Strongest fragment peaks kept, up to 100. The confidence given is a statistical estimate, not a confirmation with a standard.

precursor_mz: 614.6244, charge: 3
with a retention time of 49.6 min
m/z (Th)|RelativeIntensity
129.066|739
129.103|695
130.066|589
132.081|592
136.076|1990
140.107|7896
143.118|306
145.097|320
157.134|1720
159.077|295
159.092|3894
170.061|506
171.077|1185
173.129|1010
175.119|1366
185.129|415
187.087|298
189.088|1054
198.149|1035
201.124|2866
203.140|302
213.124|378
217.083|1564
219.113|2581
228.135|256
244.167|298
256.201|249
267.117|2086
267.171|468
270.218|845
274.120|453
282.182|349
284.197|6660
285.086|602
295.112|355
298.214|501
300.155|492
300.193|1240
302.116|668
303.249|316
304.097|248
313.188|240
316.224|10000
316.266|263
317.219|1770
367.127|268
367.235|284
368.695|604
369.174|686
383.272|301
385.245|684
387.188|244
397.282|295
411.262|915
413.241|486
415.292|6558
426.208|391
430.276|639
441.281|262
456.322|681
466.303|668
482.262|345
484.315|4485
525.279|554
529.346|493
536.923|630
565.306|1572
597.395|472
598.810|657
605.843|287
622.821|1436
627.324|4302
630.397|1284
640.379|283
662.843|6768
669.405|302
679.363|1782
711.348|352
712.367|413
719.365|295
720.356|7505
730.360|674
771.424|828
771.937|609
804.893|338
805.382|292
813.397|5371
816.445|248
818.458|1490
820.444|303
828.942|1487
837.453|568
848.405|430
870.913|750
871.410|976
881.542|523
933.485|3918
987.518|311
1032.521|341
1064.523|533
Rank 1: TDWDAGFK[Propionyl]EGRQYGR (prob. 90%)
PTMs: propionylation on K8
Calculated monoisotopic mass: 1840.8493 Da
Precursor mass error: +1.1 ppm
Bonds covered: 10 of 14
Protein match: Nuclear cap-binding protein subunit 2 (NCBP2, P52298)
Location: 113-127
Neutral mass: 1840.851 Da
Fragment ions: {"Y immonium": 136.076, "W immonium": 159.092, "y1": 175.119, "a2": 189.088, "b2": 217.083, "y6^2": 368.695, "y8^2": 525.279, "y9^2": 598.810, "y10^2": 627.324, "y11^2": 662.843, "y5": 679.363, "y12-18^2": 711.348, "y6-17": 719.365, "y12^2": 720.356, "y13^2": 813.397, "y7-17": 848.405, "y14^2": 870.913, "y14^2+i": 871.410, "y8-17": 1032.521}

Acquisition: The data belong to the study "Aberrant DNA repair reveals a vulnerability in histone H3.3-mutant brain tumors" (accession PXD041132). This one is from Homo sapiens. Sample details: strain: U2OS; material: cells (histone gel bands from total extract). Protease used: trypsin. Note that the data were acquired on Q Exactive HF with HCD fragmentation.